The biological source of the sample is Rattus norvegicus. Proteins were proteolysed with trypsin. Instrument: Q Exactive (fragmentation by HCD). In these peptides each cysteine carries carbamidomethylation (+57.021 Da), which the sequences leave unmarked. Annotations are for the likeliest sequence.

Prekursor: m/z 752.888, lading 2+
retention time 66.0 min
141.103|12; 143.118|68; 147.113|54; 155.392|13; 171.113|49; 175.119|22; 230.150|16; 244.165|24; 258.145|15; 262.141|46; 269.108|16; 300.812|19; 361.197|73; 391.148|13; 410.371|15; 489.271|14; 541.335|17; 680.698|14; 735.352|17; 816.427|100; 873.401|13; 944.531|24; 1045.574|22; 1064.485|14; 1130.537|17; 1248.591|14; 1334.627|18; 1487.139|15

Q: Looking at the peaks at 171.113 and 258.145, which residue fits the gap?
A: They sit 87.032 apart, and that matches serine (S) (residue mass 87.032).

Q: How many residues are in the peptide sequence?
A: 14 amino acid residues.

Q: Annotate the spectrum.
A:
147.113 → y1 +K
262.141 → y2 +D
489.271 → y4 +NL
816.427 → y7 +PMV
944.531 → y8 +K
1045.574 → y9 +T
171.113 → b2 +GL
258.145 → b3 +S
1130.537 → b11
143.118 → a2
230.150 → a3
391.148 → internal SSDT

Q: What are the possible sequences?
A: GLSSDTKPMVNLDK
Conf.: 0.99

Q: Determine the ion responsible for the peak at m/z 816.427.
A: m/z: 816.427 | Ion: y7 | Description: the last 7 residues (PMVNLDK), charge 1+

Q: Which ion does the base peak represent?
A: It is y7 at m/z 816.427: the last 7 residues (PMVNLDK), charge 1+.

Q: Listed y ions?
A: y1, y2, y4, y7, y8 and y9.